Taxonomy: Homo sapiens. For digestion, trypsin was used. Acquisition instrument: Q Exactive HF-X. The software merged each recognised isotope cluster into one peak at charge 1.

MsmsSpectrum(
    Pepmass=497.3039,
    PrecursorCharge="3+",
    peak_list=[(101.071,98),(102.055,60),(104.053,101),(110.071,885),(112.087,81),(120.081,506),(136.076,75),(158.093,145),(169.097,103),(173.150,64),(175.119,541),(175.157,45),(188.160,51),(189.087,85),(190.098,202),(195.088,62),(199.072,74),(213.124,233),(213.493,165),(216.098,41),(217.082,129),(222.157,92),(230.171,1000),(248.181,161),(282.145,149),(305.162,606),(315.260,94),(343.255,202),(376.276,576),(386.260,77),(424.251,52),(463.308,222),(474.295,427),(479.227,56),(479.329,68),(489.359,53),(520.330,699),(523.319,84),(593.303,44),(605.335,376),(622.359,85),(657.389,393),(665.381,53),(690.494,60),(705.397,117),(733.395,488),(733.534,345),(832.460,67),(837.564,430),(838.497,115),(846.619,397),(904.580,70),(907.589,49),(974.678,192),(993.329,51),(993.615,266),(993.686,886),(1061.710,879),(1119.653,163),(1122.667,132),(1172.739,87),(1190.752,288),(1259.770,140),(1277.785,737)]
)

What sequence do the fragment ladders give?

Charge 3+ and m/z 497.3039 put the neutral mass of the precursor at 1488.890 Da.

Stepping through the y ions from the C-terminus, beginning from water plus a proton (19.018):
y1 376.276: +357.258 = K(+229.16)
y2 733.534: +357.258 = K(+229.16)
y3 846.619: +113.085 = L/I
y4 974.678: +128.059 = Q
y5 1061.710: +87.032 = S
y6 1190.752: +129.042 = E
y7 1277.785: +87.033 = S
End of the y ladder to MH+: 212.11 = residues not identified by this step

What the steps support is {212.11}SESQLK(tmt)K(tmt); they leave the rest open. L is written for L/I.

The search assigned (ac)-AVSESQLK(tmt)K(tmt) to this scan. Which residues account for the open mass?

Gap 212.11 -> (ac)-AV (212.116)
The peptide's calculated mass is 1488.892 Da.

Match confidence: 0.99
Interpreted peaks:
mz,ion
376.276,y1
733.534,y2
846.619,y3
974.678,y4
1061.710,y5
1190.752,y6
1277.785,y7
213.124,b2
479.329,y4-17(2+)
1172.739,y6-18
1259.770,y7-18
282.145,b3-18
101.071,imm(Q)
102.055,imm(E)
230.171,cleaved tag